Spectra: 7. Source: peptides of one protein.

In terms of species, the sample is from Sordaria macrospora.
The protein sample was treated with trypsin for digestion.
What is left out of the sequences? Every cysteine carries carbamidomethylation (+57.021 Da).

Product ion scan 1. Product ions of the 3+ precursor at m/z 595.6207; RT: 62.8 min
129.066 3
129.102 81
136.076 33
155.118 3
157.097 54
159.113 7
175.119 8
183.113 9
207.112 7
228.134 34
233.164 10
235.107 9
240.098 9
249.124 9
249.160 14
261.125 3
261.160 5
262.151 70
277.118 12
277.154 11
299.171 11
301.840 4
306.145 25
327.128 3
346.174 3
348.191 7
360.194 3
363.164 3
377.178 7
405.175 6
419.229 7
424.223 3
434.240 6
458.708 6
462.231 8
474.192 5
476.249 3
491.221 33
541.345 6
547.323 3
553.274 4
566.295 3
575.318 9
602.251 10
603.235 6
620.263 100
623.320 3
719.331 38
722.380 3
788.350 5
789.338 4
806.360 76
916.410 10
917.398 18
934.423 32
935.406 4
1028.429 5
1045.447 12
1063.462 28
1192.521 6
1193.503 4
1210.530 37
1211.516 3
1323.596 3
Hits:
- GVAAYLFEQSVENDSR: 99%
Fragment assignments:
| m/z | ion |
|---|---|
| 129.102 | a_2 |
| 136.076 | imm(Y) |
| 157.097 | b_2 |
| 175.119 | y_1 |
| 207.112 | int(AY-CO) |
| 228.134 | b_3 |
| 233.164 | int(LF-CO) |
| 235.107 | int(AY) |
| 249.124 | int(FE-CO) |
| 249.160 | int(YL-CO) |
| 261.160 | int(LF) |
| 262.151 | y_2 |
| 277.118 | int(FE) |
| 277.154 | int(YL) |
| 299.171 | b_4 |
| 306.145 | int(AAY) |
| 348.191 | int(AYL) |
| 377.178 | y_3 |
| 405.175 | int(FEQ) |
| 419.229 | int(AAYL) |
| 424.223 | int(YLF) |
| 434.240 | a_5 |
| 458.708 | y_8-H2O++ |
| 462.231 | b_5 |
| 474.192 | y_4-NH3 |
| 491.221 | y_4 |
| 547.323 | a_6 |
| 575.318 | b_6 |
| 602.251 | y_5-H2O |
| 603.235 | y_5-NH3 |
| 620.263 | y_5 |
| 719.331 | y_6 |
| 722.380 | b_7 |
| 788.350 | y_7-H2O |
| 789.338 | y_7-NH3 |
| 806.360 | y_7 |
| 916.410 | y_8-H2O |
| 917.398 | y_8-NH3 |
| 934.423 | y_8 |
| 1045.447 | y_9-H2O |
| 1063.462 | y_9 |
| 1192.521 | y_10-H2O |
| 1193.503 | y_10-NH3 |
| 1210.530 | y_10 |

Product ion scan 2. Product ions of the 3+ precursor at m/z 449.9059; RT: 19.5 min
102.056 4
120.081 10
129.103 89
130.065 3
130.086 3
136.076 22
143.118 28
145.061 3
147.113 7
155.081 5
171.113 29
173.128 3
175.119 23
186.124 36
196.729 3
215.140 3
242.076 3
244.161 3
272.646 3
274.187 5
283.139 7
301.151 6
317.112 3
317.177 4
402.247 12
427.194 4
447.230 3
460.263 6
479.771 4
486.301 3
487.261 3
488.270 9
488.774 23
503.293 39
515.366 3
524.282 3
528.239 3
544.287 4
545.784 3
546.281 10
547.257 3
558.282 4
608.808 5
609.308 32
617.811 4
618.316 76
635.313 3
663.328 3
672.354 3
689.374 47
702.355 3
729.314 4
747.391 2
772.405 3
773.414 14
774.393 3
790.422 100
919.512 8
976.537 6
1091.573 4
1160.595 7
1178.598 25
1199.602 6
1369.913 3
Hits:
- LGSDGKTWTQVR: 99%
Fragment assignments:
| m/z | ion |
|---|---|
| 143.118 | a_2 |
| 145.061 | int(GS) |
| 171.113 | b_2 |
| 175.119 | y_1 |
| 186.124 | int(GK) |
| 274.187 | y_2 |
| 301.151 | int(DGK) |
| 317.112 | int(GSDG) |
| 402.247 | y_3 |
| 488.270 | y_8++ |
| 503.293 | y_4 |
| 545.784 | y_9++ |
| 558.282 | b_6 |
| 608.808 | y_11-H2O++ |
| 617.811 | y_11++ |
| 689.374 | y_5 |
| 772.405 | y_6-H2O |
| 790.422 | y_6 |

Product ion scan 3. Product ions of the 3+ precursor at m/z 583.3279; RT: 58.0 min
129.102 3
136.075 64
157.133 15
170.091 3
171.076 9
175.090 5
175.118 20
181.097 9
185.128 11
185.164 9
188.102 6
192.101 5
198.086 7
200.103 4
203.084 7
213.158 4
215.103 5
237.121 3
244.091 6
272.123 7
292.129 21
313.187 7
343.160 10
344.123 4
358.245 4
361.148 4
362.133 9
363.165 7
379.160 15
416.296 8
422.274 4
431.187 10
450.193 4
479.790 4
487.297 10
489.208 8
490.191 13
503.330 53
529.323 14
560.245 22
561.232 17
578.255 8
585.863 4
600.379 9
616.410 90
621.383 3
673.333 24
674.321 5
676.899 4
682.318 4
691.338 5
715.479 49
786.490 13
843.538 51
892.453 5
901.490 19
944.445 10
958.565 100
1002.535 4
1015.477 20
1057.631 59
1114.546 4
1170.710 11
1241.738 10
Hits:
- QSYQAIVDGAVLSIKR: 99%
Fragment assignments:
| m/z | ion |
|---|---|
| 136.075 | imm(Y) |
| 157.133 | int(AI-CO) |
| 175.118 | y_1 |
| 185.128 | int(AI) |
| 185.164 | int(IV-CO) |
| 188.102 | a_2 |
| 198.086 | b_2-H2O |
| 200.103 | int(QA) |
| 213.158 | int(IV) |
| 215.103 | int(VD) |
| 244.091 | int(DGA) |
| 272.123 | int(VDG) |
| 292.129 | int(YQ) |
| 313.187 | int(QAI) |
| 343.160 | int(VDGA) |
| 358.245 | y_6++ |
| 361.148 | b_3-H2O |
| 362.133 | b_3-NH3 |
| 363.165 | int(YQA) |
| 379.160 | b_3 |
| 416.296 | y_3 |
| 422.274 | y_8++ |
| 450.193 | int(SYQA) |
| 479.790 | y_9++ |
| 489.208 | b_4-H2O |
| 490.191 | b_4-NH3 |
| 503.330 | y_4 |
| 529.323 | y_10++ |
| 560.245 | b_5-H2O |
| 561.232 | b_5-NH3 |
| 578.255 | b_5 |
| 585.863 | y_11++ |
| 616.410 | y_5 |
| 621.383 | y_12++ |
| 673.333 | b_6-H2O |
| 676.899 | y_13-NH3++ |
| 691.338 | b_6 |
| 715.479 | y_6 |
| 843.538 | y_8 |
| 944.445 | b_9-H2O |
| 958.565 | y_9 |
| 1015.477 | b_10-H2O |
| 1057.631 | y_10 |
| 1114.546 | b_11-H2O |
| 1170.710 | y_11 |

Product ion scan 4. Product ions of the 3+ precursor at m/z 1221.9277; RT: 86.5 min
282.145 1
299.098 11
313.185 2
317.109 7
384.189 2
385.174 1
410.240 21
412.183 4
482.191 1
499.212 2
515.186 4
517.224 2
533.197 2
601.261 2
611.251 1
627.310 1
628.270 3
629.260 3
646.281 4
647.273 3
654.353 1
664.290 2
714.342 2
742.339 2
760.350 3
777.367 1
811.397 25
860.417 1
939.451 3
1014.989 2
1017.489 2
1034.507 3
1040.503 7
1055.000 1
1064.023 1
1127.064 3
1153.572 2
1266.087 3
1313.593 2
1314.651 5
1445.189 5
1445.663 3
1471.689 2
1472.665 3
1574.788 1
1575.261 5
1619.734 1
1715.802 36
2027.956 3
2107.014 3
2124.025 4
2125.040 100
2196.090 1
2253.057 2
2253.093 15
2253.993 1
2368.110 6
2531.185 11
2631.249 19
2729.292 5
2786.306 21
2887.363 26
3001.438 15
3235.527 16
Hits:
- DNSLSFITGVVYDGAPPSKPFGTCITQPSTSYTR: 99%
Fragment assignments:
| m/z | ion |
|---|---|
| 282.145 | int(PPS) |
| 299.098 | b_3-H2O |
| 313.185 | int(PSK) |
| 317.109 | b_3 |
| 410.240 | int(PPSK) |
| 412.183 | b_4-H2O |
| 499.212 | b_5-H2O |
| 517.224 | b_5 |
| 627.310 | y_5 |
| 646.281 | b_6-H2O |
| 647.273 | b_6-NH3 |
| 664.290 | b_6 |
| 714.342 | y_6 |
| 760.350 | b_7-NH3 |
| 777.367 | b_7 |
| 811.397 | y_7 |
| 860.417 | b_8-H2O |
| 939.451 | y_8 |
| 1014.989 | b_20-NH3++ |
| 1017.489 | b_10-NH3 |
| 1034.507 | b_10 |
| 1040.503 | y_9 |
| 1127.064 | y_21++ |
| 1153.572 | y_10 |
| 1266.087 | y_23++ |
| 1313.593 | y_11 |
| 1471.689 | y_13 |
| 1619.734 | b_16-NH3 |
| 1715.802 | y_15 |
| 2027.956 | y_18 |
| 2107.014 | y_19-H2O |
| 2125.040 | y_19 |
| 2196.090 | y_20 |
| 2253.093 | y_21 |
| 2368.110 | y_22 |
| 2531.185 | y_23 |
| 2729.292 | y_25 |
| 2786.306 | y_26 |
| 2887.363 | y_27 |

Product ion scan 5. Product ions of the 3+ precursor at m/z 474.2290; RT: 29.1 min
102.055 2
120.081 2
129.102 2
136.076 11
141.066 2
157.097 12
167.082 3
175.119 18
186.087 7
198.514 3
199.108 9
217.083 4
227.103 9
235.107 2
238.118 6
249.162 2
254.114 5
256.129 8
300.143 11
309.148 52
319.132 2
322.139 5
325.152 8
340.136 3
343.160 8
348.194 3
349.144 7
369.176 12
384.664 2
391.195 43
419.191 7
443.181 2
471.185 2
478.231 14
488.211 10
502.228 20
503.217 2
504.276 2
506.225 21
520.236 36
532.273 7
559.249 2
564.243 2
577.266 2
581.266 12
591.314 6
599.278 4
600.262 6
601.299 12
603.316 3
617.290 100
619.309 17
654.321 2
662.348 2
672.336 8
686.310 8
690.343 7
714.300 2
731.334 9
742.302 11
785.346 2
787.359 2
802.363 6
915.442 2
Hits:
- SPSAYLANPESER: 99%
Fragment assignments:
| m/z | ion |
|---|---|
| 102.055 | imm(E) |
| 136.076 | imm(Y) |
| 157.097 | a_2 |
| 167.082 | b_2-H2O |
| 175.119 | y_1 |
| 186.087 | int(AN) |
| 199.108 | int(PE-CO) |
| 217.083 | int(ES) |
| 227.103 | int(PE) |
| 235.107 | int(AY) |
| 238.118 | int(PSA-H2O) |
| 254.114 | b_3-H2O |
| 256.129 | int(PSA) |
| 300.143 | y_5-H2O++ |
| 309.148 | y_5++ |
| 322.139 | int(SAY) |
| 325.152 | b_4-H2O |
| 343.160 | b_4 |
| 348.194 | int(AYL) |
| 391.195 | y_3 |
| 419.191 | int(PSAY) |
| 478.231 | a_5 |
| 488.211 | b_5-H2O |
| 502.228 | y_4-H2O |
| 506.225 | b_5 |
| 520.236 | y_4 |
| 532.273 | int(PSAYL) |
| 591.314 | a_6 |
| 599.278 | y_5-H2O |
| 600.262 | y_5-NH3 |
| 601.299 | b_6-H2O |
| 603.316 | int(PSAYLA) |
| 617.290 | y_5 |
| 619.309 | b_6 |
| 662.348 | a_7 |
| 672.336 | b_7-H2O |
| 690.343 | b_7 |
| 714.300 | y_6-NH3 |
| 731.334 | y_6 |
| 785.346 | y_7-NH3 |
| 787.359 | b_8-NH3 |
| 802.363 | y_7 |
| 915.442 | y_8 |

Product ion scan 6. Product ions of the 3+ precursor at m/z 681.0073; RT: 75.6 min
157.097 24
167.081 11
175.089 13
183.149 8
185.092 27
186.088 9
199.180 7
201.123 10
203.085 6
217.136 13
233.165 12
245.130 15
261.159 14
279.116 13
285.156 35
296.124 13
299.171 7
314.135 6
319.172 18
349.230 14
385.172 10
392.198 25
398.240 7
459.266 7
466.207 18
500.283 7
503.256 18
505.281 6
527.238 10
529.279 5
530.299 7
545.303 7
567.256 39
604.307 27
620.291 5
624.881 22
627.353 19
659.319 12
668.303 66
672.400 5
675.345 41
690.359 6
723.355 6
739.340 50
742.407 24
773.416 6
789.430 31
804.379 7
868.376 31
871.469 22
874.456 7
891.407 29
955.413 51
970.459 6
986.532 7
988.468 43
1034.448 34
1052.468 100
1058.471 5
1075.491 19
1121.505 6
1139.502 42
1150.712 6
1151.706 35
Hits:
- VGQLFMIISPSEATTM[Oxidation]SGR: 99%
Fragment assignments:
| m/z | ion |
|---|---|
| 157.097 | b_2 |
| 167.081 | int(SP-H2O) |
| 185.092 | int(SP) |
| 186.088 | int(GQ) |
| 201.123 | int(IS) |
| 217.136 | int(MI-CO) |
| 233.165 | int(LF-CO) |
| 245.130 | int(MI) |
| 261.159 | int(LF) |
| 279.116 | int(FM) |
| 285.156 | b_3 |
| 296.124 | int(PSE-H2O) |
| 299.171 | int(GQL) |
| 314.135 | int(PSE) |
| 319.172 | y_3 |
| 385.172 | int(PSEA) |
| 392.198 | int(LFM) |
| 398.240 | b_4 |
| 466.207 | y_4 |
| 503.256 | y_5-CH4SO |
| 505.281 | int(LFMI) |
| 545.303 | b_5 |
| 567.256 | y_5 |
| 604.307 | y_6-CH4SO |
| 659.319 | b_6-NH3 |
| 668.303 | y_6 |
| 675.345 | y_7-CH4SO |
| 739.340 | y_7 |
| 789.430 | b_7 |
| 804.379 | y_8-CH4SO |
| 868.376 | y_8 |
| 955.413 | y_9 |
| 988.468 | y_10-CH4SO |
| 1034.448 | y_10-H2O |
| 1052.468 | y_10 |
| 1139.502 | y_11 |

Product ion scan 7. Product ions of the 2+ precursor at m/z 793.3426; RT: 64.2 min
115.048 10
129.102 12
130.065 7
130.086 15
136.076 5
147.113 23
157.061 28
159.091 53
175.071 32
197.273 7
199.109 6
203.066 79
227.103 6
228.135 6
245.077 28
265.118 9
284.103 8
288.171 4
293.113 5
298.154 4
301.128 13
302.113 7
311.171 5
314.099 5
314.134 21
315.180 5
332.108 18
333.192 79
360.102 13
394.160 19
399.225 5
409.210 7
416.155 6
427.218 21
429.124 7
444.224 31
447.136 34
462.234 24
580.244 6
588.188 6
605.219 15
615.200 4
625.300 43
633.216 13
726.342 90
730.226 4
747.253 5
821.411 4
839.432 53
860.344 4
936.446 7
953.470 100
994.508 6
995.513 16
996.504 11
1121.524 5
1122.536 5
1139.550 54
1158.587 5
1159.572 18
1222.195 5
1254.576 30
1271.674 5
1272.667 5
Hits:
- SDEDWNLTYEWK: 99%
Fragment assignments:
| m/z | ion |
|---|---|
| 129.102 | y_1-H2O |
| 130.086 | y_1-NH3 |
| 136.076 | imm(Y) |
| 147.113 | y_1 |
| 159.091 | imm(W) |
| 175.071 | a_2 |
| 203.066 | b_2 |
| 228.135 | int(NL) |
| 245.077 | int(DE) |
| 265.118 | int(TY) |
| 293.113 | int(YE) |
| 301.128 | int(WN) |
| 302.113 | int(DW) |
| 314.099 | b_3-H2O |
| 315.180 | y_2-H2O |
| 332.108 | b_3 |
| 333.192 | y_2 |
| 360.102 | int(DED) |
| 394.160 | int(TYE) |
| 416.155 | int(DWN) |
| 429.124 | b_4-H2O |
| 444.224 | y_3-H2O |
| 447.136 | b_4 |
| 462.234 | y_3 |
| 605.219 | a_5 |
| 615.200 | b_5-H2O |
| 625.300 | y_4 |
| 633.216 | b_5 |
| 726.342 | y_5 |
| 730.226 | b_6-NH3 |
| 747.253 | b_6 |
| 821.411 | y_6-H2O |
| 839.432 | y_6 |
| 860.344 | b_7 |
| 936.446 | y_7-NH3 |
| 953.470 | y_7 |
| 1122.536 | y_8-NH3 |
| 1139.550 | y_8 |
| 1254.576 | y_9 |

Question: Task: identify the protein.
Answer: Neutral ceramidase (SMACR_03841, A0A8S9A0L2).

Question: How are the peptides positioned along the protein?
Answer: QSYQAIVDGAVLSIKR (197-212), SPSAYLANPESER (237-249), GVAAYLFEQSVENDSR (300-315), VGQLFMIISPSEATTMSGR (518-536), DNSLSFITGVVYDGAPPSKPFGTCITQPSTSYTR (628-661), LGSDGKTWTQVR (690-701), SDEDWNLTYEWK (702-713).

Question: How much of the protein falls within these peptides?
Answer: A total of 122 of 774 residues (16%).